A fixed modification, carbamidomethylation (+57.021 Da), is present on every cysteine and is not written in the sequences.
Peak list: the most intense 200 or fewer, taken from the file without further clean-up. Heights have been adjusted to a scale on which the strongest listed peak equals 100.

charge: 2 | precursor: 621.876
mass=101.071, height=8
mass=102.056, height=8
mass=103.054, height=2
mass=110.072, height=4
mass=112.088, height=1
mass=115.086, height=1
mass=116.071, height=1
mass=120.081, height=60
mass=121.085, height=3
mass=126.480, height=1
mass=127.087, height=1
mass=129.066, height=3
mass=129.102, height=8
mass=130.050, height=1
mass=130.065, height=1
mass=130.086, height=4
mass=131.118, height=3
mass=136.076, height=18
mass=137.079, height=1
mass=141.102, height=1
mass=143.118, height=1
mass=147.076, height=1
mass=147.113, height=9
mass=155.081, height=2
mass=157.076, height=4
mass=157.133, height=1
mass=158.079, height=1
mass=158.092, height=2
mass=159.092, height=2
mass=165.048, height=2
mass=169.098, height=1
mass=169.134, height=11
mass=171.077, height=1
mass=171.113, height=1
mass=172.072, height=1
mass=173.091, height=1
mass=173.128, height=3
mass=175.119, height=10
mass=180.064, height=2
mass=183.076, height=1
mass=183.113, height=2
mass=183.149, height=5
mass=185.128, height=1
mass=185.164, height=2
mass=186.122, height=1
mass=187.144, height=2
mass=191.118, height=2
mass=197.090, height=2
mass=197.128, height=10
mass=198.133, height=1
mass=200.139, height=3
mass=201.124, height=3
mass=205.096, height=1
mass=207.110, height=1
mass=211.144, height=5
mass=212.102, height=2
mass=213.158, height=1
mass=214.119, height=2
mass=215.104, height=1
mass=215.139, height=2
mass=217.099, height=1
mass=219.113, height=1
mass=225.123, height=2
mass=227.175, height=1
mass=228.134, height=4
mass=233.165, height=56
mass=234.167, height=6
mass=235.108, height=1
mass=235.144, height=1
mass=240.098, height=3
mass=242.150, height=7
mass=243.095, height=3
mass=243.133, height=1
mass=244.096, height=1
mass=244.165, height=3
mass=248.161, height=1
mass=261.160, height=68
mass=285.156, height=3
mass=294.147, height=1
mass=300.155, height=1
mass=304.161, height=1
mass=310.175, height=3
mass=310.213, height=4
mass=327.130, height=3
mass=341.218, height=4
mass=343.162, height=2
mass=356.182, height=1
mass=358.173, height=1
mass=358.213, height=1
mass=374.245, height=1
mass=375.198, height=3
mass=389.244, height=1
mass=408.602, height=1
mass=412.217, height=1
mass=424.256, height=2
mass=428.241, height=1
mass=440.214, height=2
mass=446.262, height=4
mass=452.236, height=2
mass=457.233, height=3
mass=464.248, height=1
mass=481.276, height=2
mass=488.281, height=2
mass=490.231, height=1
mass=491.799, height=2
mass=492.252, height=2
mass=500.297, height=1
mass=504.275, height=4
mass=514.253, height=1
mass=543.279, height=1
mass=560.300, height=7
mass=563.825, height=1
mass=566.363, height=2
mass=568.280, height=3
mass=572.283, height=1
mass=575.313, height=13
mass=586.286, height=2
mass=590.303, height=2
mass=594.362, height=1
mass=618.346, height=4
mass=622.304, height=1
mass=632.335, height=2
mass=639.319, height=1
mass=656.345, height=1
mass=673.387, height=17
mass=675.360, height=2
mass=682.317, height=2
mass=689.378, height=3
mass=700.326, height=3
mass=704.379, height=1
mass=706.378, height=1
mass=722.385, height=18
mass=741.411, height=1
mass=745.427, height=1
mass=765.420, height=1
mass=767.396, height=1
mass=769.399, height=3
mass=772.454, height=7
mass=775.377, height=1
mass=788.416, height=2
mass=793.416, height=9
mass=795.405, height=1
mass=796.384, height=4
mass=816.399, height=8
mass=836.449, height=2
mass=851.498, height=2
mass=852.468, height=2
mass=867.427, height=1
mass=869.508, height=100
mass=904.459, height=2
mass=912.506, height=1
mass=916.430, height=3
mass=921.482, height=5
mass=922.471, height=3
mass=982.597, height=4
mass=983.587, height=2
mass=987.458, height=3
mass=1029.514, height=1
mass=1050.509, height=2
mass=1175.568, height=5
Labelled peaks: 147.113 is y1 | 389.244 is y3 | 446.262 is y4 | 560.300 is y5 | 673.387 is y6 | 772.454 is y7 | 869.508 is y8 | 982.597 is y9 | 491.799 is y9++ | 261.160 is b2 | 374.245 is b3 | 129.102 is y1-H2O | 130.086 is y1-NH3 | 543.279 is y5-NH3 | 851.498 is y8-H2O | 233.165 is a2 | 143.118 is internal-GL-CO | 169.134 is internal-PV-CO | 171.113 is internal-GL | 172.072 is internal-NG | 183.149 is internal-IP-CO | 185.164 is internal-VI-CO | 197.128 is internal-PV | 200.139 is internal-IN-CO | 211.144 is internal-IP | 213.158 is internal-VI | 215.139 is internal-LE-CO | 225.123 is internal-LE-H2O | 227.175 is internal-LI | 228.134 is internal-IN | 243.133 is internal-LE | 285.156 is internal-ING | 300.155 is internal-GLE | 310.213 is internal-IPV | 424.256 is internal-PVIN | 481.276 is internal-PVING | 594.362 is internal-PVINGL | 102.056 is imm E | 120.081 is imm F | 121.085 is imm F 13C | 198.133 is internal-PV 13C | 234.167 is a2 13C
Top hit: FLIPVINGLEK
Probability correct: 99%
PTMs: none
Calculated monoisotopic mass: 1241.7384 Da
Intensity explained: 60%
Cleavages seen: 8 of 10
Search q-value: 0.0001

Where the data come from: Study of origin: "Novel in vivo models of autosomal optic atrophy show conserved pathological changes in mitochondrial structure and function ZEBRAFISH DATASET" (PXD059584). Sample species: Danio rerio. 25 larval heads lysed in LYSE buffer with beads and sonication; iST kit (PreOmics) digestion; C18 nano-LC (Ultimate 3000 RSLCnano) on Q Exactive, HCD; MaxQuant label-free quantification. Conditions of this sample: material: larval heads. Protein cleavage by trypsin. MS/MS acquired on Q Exactive. Peaks come from MaxQuant's processed lists, in which most multiply charged fragments are given as 1+.